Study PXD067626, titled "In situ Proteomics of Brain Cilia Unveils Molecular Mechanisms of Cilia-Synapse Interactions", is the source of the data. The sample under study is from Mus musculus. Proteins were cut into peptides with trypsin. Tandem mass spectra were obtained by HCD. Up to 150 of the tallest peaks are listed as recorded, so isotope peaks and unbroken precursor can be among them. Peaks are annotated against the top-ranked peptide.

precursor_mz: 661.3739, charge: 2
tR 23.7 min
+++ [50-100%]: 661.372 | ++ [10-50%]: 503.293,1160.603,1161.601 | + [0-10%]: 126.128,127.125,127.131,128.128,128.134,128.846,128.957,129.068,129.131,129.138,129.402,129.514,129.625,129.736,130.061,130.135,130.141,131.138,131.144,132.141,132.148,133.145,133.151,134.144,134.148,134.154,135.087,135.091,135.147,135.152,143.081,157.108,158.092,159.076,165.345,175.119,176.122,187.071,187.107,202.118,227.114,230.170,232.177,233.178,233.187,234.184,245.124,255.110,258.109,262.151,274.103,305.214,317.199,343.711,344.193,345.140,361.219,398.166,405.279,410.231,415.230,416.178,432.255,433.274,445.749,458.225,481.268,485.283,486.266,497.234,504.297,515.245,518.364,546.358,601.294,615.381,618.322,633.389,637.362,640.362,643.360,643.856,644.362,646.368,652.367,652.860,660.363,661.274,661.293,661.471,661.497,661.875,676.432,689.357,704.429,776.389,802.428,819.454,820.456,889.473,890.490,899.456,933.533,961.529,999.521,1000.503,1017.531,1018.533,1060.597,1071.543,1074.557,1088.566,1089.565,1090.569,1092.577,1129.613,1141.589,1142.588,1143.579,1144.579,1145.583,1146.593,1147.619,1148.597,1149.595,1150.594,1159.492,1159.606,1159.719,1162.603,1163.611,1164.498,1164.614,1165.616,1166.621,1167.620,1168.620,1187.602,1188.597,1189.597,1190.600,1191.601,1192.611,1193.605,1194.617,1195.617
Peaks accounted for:
175.119  y(1) +R
262.151  y(2) +S
361.219  y(3) +V
432.255  y(4) +A
503.293  y(5) +A
618.322  y(6) +D
689.357  y(7) +A
776.389  y(8) +S
889.473  y(9) +L
433.274  b(1) +(tmtpro)-Q
546.358  b(2) +L
633.389  b(3) +S
704.429  b(4) +A
819.454  b(5) +D
890.490  b(6) +A
961.529  b(7) +A
1060.597  b(8) +V
1147.619  b(9) +S
157.108  y(1)-18
158.092  y(1)-17
245.124  y(2)-17
344.193  y(3)-17
415.230  y(4)-17
485.283  y(5)-18
486.266  y(5)-17
601.294  y(6)-17
615.381  b(3)-18
802.428  b(5)-17
1129.613  b(9)-18
405.279  a(1)
518.364  a(2)
676.432  a(4)
933.533  a(7)
652.367  precursor-18^2
652.860  precursor-17^2
661.372  precursor^2
143.081  int AA
159.076  int SA
187.071  int AD
187.107  int VS
258.109  int ADA
274.103  int SAD
345.140  int SADA
305.214  intact tag
126.128  tag reporter
127.125  tag reporter
127.131  tag reporter
128.128  tag reporter
128.134  tag reporter
129.131  tag reporter
129.138  tag reporter
130.135  tag reporter
130.141  tag reporter
131.138  tag reporter
131.144  tag reporter
132.141  tag reporter
132.148  tag reporter
133.145  tag reporter
133.151  tag reporter
134.144  tag reporter
134.148  tag reporter
134.154  tag reporter
135.147  tag reporter
135.152  tag reporter
176.122  y(1) M+1
504.297  y(5) M+1
661.875  precursor^2 M+1
820.456  b(5) M+1
Candidates:
- (tmtpro)-QLSADAAVSR | 0.99
Mods: a TMTpro tag on the N-terminus
Formula: C49[13C]7H97N15[15N]2O19
Precursor error: +0.8 ppm
Matched intensity: 74%
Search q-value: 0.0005
Taxon: Mus musculus
Neutral mass: 1320.733 Da